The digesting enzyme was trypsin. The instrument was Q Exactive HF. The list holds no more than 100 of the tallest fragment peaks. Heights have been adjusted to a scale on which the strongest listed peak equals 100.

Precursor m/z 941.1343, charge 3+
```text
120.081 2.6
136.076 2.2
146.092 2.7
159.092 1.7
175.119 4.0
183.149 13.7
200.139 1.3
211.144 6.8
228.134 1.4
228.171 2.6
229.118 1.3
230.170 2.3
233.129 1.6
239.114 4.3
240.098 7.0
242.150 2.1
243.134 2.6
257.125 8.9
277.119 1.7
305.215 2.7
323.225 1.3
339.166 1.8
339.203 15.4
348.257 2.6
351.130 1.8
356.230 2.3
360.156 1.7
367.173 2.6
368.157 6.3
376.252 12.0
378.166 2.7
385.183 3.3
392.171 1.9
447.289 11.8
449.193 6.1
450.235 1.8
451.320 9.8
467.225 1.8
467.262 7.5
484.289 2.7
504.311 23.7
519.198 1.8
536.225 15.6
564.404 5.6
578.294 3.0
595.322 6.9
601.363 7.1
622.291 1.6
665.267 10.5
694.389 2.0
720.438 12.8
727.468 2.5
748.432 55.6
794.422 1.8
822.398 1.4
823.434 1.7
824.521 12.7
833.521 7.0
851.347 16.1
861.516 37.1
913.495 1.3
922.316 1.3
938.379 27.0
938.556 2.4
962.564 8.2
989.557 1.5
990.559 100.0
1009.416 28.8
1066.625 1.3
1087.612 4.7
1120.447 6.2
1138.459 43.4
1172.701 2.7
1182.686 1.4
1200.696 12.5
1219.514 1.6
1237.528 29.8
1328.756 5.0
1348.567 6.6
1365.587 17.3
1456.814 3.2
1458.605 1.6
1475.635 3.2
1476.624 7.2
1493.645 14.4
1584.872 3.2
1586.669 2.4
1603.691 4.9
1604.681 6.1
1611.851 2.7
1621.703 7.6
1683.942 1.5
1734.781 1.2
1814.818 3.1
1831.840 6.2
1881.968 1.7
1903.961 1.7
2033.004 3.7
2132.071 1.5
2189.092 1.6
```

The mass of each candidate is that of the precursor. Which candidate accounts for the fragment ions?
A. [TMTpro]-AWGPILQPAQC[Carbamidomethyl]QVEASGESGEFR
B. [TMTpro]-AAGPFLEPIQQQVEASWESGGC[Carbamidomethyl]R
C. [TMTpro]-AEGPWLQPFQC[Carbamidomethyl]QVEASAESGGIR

B.

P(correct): 0.99
Annotated peaks:
120.081 immonium F
159.092 immonium W
175.119 y_1
183.149 int PI-CO
200.139 int QV-CO
211.144 int PI
228.134 int QV
229.118 int VE
242.150 int IQ
243.134 int LE
257.125 int QQ
305.215 tag ion
339.203 int PIQ
348.257 a_1
376.252 b_1
385.183 int QQQ
392.171 y_3
447.289 b_2
449.193 y_4
467.262 int PIQQ
504.311 b_3
519.198 y_5-NH3
536.225 y_5
595.322 int PIQQQ
601.363 b_4
665.267 y_6
694.389 int PIQQQV
720.438 a_5
748.432 b_5
833.521 a_6
851.347 y_7
861.516 b_6
938.379 y_8
962.564 a_7
990.559 b_7
1009.416 y_9
1087.612 b_8
1120.447 y_10-H2O
1138.459 y_10
1172.701 a_9
1182.686 b_9-H2O
1200.696 b_9
1219.514 y_11-H2O
1237.528 y_11
1328.756 b_10
1348.567 y_12-NH3
1365.587 y_12
1456.814 b_11
1475.635 y_13-H2O
1476.624 y_13-NH3
1493.645 y_13
1584.872 b_12
1603.691 y_14-H2O
1604.681 y_14-NH3
1621.703 y_14
1683.942 b_13
1734.781 y_15
1814.818 y_16-NH3
1831.840 y_16